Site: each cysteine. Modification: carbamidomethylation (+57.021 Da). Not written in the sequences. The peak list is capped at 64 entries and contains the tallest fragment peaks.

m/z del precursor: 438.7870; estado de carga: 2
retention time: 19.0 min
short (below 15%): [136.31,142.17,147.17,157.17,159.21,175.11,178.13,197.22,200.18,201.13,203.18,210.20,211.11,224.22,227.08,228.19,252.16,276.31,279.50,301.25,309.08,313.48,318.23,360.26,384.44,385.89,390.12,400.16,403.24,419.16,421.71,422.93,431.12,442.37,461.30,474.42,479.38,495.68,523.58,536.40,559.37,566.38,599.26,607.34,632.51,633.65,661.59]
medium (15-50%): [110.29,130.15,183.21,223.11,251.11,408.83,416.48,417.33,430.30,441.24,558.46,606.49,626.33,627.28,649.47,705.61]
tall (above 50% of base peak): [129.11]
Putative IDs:
1. KVIAFK[+43.0058]K	40%
Labelled peaks: 129.11 y1-H2O, 147.17 y1, 200.18 a2, 210.20 b2-H2O, 228.19 b2, 301.25 y2-NH3, 318.23 y2, 384.44 a4, 536.40 y4, 649.47 y5

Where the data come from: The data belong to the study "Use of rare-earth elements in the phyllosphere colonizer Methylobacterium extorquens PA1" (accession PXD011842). The analysed material came from Methylorubrum extorquens PA1. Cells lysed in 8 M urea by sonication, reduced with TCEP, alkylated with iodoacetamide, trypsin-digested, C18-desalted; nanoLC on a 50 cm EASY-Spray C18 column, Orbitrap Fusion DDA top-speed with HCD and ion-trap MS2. Sample details: strain: PA1; material: bacterial cells. The digest was prepared with trypsin. Spectra were recorded on Orbitrap Fusion using HCD fragmentation. The fragment scans are low resolution (about ±0.5 m/z).